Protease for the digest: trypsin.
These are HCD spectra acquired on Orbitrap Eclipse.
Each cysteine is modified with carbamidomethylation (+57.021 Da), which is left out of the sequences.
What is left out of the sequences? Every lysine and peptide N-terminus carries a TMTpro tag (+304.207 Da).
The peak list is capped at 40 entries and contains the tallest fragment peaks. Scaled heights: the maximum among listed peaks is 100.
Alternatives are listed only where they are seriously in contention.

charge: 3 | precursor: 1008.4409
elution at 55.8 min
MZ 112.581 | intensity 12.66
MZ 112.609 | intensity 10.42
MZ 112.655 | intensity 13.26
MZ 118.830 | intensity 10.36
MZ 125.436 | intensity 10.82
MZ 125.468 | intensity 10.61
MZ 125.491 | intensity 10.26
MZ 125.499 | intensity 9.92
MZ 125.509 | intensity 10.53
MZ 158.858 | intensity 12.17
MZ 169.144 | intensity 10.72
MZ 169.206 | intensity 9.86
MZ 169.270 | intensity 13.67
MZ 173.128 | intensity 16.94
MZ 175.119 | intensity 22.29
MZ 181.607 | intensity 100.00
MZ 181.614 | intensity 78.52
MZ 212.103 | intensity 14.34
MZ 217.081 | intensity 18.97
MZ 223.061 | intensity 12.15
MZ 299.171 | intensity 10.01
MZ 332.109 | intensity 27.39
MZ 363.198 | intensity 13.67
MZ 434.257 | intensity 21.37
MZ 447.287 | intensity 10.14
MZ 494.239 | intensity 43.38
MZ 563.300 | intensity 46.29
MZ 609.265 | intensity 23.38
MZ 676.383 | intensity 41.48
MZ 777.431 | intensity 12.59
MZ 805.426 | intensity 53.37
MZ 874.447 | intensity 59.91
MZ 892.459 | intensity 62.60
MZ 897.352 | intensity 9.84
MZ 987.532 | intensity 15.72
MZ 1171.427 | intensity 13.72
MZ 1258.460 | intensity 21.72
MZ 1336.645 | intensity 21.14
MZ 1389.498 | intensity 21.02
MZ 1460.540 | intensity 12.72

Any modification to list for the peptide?
No modifications to list.

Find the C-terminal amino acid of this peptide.
R (arginine).

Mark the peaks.
175.119 (y1); 363.198 (y3); 494.239 (y4); 609.265 (y5); 897.352 (y7); 1171.427 (y9); 1258.460 (y10); 1389.498 (y11); 1460.540 (y12); 434.257 (b1); 563.300 (b2); 676.383 (b3); 805.426 (b4); 892.459 (b5); 1336.645 (b9); 874.447 (b5-H2O); 987.532 (b6-H2O); 777.431 (a4); 217.081 (int(ES)); 299.171 (int(VQA)); 332.109 (int(SED))

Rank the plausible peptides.
1. EELESISEDVQAMSNCCQDMTSR (very strong)

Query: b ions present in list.
b1, b2, b3, b4, b5 and b9.

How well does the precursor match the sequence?
Since the calculated m/z is 1008.4389, the error works out to +2.0 ppm.

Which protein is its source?
Conserved oligomeric Golgi complex subunit 6 (COG6, Q9Y2V7), residues 99 to 121.